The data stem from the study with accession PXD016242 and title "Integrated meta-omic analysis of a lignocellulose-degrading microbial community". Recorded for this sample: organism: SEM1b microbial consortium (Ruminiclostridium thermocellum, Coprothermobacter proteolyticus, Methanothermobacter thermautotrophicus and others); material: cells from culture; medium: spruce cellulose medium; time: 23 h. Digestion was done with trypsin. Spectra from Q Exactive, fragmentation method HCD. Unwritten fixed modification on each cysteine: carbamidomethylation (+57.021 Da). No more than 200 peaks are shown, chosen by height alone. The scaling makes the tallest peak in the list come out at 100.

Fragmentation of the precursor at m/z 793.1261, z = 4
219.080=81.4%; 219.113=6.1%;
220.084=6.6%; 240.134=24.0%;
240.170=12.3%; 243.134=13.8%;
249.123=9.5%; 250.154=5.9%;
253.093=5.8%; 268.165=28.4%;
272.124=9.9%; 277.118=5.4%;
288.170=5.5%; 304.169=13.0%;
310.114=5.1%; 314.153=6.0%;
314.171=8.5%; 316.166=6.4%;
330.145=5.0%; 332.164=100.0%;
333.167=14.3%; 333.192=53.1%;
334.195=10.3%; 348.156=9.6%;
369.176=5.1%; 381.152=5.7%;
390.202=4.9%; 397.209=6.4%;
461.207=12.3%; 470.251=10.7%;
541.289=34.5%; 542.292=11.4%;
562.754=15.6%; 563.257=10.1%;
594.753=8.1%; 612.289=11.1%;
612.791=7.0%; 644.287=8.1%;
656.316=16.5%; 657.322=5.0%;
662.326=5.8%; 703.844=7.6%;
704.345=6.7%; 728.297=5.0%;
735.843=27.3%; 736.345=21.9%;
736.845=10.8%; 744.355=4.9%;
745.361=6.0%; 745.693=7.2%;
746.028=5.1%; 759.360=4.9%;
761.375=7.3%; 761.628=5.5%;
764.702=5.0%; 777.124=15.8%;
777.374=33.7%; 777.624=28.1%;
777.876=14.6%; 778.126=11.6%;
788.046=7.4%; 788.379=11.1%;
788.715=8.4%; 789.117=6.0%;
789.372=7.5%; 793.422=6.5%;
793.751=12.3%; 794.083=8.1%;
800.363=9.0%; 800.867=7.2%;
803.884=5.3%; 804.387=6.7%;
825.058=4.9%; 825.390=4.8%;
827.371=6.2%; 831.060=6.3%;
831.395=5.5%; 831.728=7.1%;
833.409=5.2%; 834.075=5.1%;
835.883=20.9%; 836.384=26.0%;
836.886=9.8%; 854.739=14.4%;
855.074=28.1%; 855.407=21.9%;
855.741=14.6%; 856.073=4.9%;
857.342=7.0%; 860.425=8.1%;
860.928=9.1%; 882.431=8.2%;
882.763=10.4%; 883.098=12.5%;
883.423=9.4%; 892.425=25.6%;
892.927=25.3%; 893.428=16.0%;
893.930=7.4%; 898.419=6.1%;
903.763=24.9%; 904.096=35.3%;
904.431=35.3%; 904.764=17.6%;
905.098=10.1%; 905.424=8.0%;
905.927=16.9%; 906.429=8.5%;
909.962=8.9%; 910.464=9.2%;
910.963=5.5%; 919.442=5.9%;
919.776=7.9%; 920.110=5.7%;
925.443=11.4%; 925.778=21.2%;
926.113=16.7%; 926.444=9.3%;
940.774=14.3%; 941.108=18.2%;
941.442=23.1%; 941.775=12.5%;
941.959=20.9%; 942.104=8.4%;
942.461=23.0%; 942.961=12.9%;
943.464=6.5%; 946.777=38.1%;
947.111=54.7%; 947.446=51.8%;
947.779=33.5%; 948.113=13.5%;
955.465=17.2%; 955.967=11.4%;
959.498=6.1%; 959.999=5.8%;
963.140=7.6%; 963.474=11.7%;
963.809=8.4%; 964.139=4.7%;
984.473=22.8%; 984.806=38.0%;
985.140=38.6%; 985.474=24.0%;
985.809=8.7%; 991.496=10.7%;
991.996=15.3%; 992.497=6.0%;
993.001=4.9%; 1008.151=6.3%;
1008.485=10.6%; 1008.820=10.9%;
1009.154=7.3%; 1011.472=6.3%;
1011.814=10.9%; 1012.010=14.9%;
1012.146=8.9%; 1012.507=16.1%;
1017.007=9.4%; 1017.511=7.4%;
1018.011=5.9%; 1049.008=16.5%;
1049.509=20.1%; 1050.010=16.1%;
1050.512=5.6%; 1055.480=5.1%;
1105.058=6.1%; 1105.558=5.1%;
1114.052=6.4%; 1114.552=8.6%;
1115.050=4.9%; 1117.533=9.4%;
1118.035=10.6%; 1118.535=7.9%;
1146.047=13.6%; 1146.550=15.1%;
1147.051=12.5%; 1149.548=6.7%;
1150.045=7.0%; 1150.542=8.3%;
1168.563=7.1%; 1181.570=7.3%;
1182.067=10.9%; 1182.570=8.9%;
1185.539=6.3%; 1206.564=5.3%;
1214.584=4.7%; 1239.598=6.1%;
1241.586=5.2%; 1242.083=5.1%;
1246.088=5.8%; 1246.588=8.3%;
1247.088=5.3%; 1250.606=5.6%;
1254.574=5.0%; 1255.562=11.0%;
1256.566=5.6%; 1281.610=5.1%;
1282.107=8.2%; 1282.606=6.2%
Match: M[+15.9949]AIEFAEAGHDVVLAEPARDM[+15.9949]LDDAHWK (confidence 0.99)
Formula: C138H209N37O45S2; Theoretical neutral mass: 3168.4645 Da; Intensity explained: 73%; Cleavages seen: 20 of 27; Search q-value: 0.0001; Protein match: 5,10-methenyltetrahydromethanopterin hydrogenase (HA285_01090, A0A7J4MUD6); Protein's organism: Methanothermobacter thermautotrophicus; Precursor neutral mass: 3168.475 Da
Peak labels:
b3	332.16
b2	219.08
y25³⁺ iso1	947.11
y2	333.19
y25³⁺ iso2	947.45
y26³⁺ iso2	985.14
y25³⁺	946.78
y26³⁺ iso1	984.81
y24³⁺ iso2	904.43
y24³⁺ iso1	904.10
y4	541.29
parent-CH4SO⁴⁺ iso1	777.37
y25³⁺ iso3	947.78
b3-CH4SO	268.17
y23³⁺ iso1	855.07
parent-CH4SO⁴⁺ iso2	777.62
y12²⁺	735.84
y14²⁺ iso1	836.38
y15²⁺	892.43
y15²⁺ iso1	892.93
y24³⁺	903.76
y26³⁺ iso3	985.47
y16²⁺ iso1	942.46
y26³⁺	984.47
y23³⁺ iso2	855.41
y12²⁺ iso1	736.35
y14²⁺	835.88
y16²⁺	941.96
y18²⁺ iso1	1049.51
y24³⁺ iso3	904.76
y18²⁺	1049.01
y5	656.32
y18²⁺ iso2	1050.01
y15²⁺ iso2	893.43
parent-CH4SO⁴⁺	777.12
y17²⁺ iso1	992.00
y20²⁺ iso1	1146.55
y23³⁺ iso3	855.74
parent-CH4SO⁴⁺ iso3	777.88
y23³⁺	854.74
b3 iso1	333.17
internal IE	243.13
y20²⁺	1146.05
a3	304.17
y16²⁺ iso2	942.96
y20²⁺ iso2	1147.05
b4	461.21
b18-H2O²⁺	925.44
y4 iso1	542.29
y21³⁺ iso1	788.38
y21²⁺ iso1	1182.07
y27³⁺ iso2	1008.82
y12²⁺ iso2	736.85
y3	470.25
y17²⁺	991.50
y27³⁺ iso1	1008.49
y19²⁺ iso1	1118.04
y2 iso1	334.20
internal AEA	272.12
y14²⁺ iso2	836.89
internal EFA	348.16
internal EF-CO	249.12
y19²⁺	1117.53
y18-CH4SO²⁺	1017.01
y16-CH4SO²⁺ iso1	910.46
y15-CH4SO²⁺ iso1	860.93
y13²⁺	800.36
y16-CH4SO²⁺	909.96
y21²⁺ iso2	1182.57
y20-CH4SO²⁺ iso1	1114.55
internal AIE	314.17
y21³⁺ iso2	788.72
y22²⁺ iso1	1246.59
y23²⁺ iso1	1282.11
b11²⁺	594.75
b12²⁺	644.29
y15-CH4SO²⁺	860.43
y19²⁺ iso2	1118.54
y12-CH4SO²⁺	703.84
y15²⁺ iso3	893.93
y18-CH4SO²⁺ iso1	1017.51
y21³⁺	788.05
y21²⁺	1181.57
y27³⁺ iso3	1009.15
y13²⁺ iso1	800.87
y19³⁺ iso1	745.69
y22³⁺ iso2	831.73
y14-CH4SO²⁺ iso1	804.39
y12-CH4SO²⁺ iso1	704.35
b2 iso1	220.08
y16²⁺ iso3	943.46
y20-CH4SO²⁺	1114.05
y2-NH3	316.17
b4-CH4SO	397.21
y22³⁺	831.06
y27³⁺	1008.15
y23²⁺ iso2	1282.61
y14-NH3²⁺	827.37
y17-CH4SO²⁺	959.50
internal FA	219.11
y17²⁺ iso2	992.50
b3-H2O	314.15
y19³⁺	745.36
y18-CH4SO²⁺ iso2	1018.01
internal HD	253.09
y22²⁺	1246.09
y17-CH4SO²⁺ iso1	960.00
internal AGHD	381.15
y18²⁺ iso3	1050.51
y16-CH4SO²⁺ iso2	910.96
y22³⁺ iso1	831.40
internal EF	277.12
y22²⁺ iso2	1247.09
y14-CH4SO²⁺	803.88
y19³⁺ iso2	746.03
internal AEPA	369.18
internal GHD	310.11
y23²⁺	1281.61
y5 iso1	657.32
internal EFA-H2O	330.15
internal IEF	390.20
y17²⁺ iso3	993.00
b7-CH4SO	744.36
y20-CH4SO²⁺ iso2	1115.05